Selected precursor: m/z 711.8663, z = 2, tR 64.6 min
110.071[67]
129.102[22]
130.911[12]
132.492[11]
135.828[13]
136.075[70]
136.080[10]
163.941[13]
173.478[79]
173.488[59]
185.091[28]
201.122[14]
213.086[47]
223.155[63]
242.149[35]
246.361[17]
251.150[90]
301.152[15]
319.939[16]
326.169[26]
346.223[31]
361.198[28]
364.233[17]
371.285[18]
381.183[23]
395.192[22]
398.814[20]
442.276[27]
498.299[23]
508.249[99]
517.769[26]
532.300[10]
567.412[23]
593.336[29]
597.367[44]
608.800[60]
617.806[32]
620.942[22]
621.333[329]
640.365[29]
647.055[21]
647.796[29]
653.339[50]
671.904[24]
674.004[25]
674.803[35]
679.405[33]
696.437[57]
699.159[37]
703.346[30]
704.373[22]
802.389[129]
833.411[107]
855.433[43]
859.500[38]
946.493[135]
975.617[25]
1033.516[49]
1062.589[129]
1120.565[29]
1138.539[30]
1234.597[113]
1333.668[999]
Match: HLQEIPDLSSNVA
P(correct): 0.99
Competing matches: -
Formula: C61H99N17O22 | Theoretical neutral mass: 1421.7151 Da | Mass error: +2.1 ppm | Backbone bonds with an ion: 9 of 12 | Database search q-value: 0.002 | From protein: S-phase kinase-associated protein 2 (SKP2, Q13309)
Explained peaks: immonium H (110.071); int(PD-CO) (185.091); int(LS) (201.122); int(PD) (213.086); a2+ (223.155); int(LQ) (242.149); b2+ (251.150); int(IPD) (326.169); b3-H2O+ (361.198); b4+ (508.249); a5+ (593.336); b11-H2O++ (608.800); b11++ (617.806); b5+ (621.333); parent-NH3++ (703.346); y8+ (802.389); b7+ (833.411); b8+ (946.493); b9+ (1033.516); b10+ (1120.565); b11+ (1234.597); b12+ (1333.668)

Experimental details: Derived from Homo sapiens. Sample conditions: run type: fraction series; strain: SK-N-MC expressing HLA-A*02:01; material: cells; health: Ewing sarcoma; treatment: untreated; extract: HLA class I peptides (bb7.2 immunoprecipitation); fraction: 10. The samples were not digested with a protease. Data were collected on Orbitrap Fusion.